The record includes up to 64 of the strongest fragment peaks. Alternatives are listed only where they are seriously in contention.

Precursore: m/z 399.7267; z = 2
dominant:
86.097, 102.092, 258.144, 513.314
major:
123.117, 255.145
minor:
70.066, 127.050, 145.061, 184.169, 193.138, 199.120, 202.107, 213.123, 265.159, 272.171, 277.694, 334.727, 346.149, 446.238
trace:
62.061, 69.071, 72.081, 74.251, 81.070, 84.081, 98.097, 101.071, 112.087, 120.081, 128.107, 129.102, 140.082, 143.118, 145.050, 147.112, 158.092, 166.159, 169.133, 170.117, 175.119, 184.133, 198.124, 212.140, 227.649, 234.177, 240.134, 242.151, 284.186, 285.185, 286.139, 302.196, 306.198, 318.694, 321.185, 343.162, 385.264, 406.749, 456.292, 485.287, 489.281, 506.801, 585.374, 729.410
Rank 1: no confident match
Precursor neutral mass: 797.439 Da

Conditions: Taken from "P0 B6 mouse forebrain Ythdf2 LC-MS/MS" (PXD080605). Derived from Mus musculus. Experimental condition: strain: C57BL/6; material: forebrain; time: postnatal day 0; genotype: Mettl14 conditional knockout (Nestin-Cre); treatment: Ythdf2 antibody pull-down; extract: co-immunoprecipitation, in-gel digest. For digestion, trypsin was used. Mass spectrometer Q Exactive Plus, fragmentation HCD.